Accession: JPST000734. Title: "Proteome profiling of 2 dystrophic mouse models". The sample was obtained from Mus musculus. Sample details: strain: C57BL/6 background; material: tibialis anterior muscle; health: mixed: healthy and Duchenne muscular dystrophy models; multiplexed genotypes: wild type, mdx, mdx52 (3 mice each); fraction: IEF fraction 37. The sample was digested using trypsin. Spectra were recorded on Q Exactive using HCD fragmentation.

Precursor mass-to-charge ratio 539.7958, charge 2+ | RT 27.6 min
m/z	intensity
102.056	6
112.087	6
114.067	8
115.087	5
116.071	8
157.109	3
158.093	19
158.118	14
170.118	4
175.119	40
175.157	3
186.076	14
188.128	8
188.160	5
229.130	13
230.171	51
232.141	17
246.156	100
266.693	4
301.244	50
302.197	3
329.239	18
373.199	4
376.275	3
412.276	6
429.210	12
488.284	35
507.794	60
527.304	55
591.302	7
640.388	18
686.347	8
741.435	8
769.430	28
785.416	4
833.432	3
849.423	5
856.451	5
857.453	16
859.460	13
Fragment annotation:
175.119,y1 +R
246.156,y2 +A
488.284,y4 +LE
329.239,b1 +(tmt)-V
591.302,b3 +M(ox)D
833.432,b5 +LE
157.109,y1-H2O
158.093,y1-NH3
229.130,y2-NH3
686.347,y6-CH4SO
412.276,b2-CH4SO
527.304,b3-CH4SO
640.388,b4-CH4SO
769.430,b5-CH4SO
301.244,a1
507.794,precursor-CH4SO++
102.056,imm E
112.087,imm R-NH3
230.171,whole tag
Peptide call: (tmt)-VM(ox)DLEAR
Conf.: 90%
Mods: a TMT 6/10/11-plex tag on the N-terminus and oxidation on M2
Calculated monoisotopic mass: 1077.5691 Da
Intensity explained: 76%
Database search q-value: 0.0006
Protein's organism: Mus musculus
Observed mass: 1077.577 Da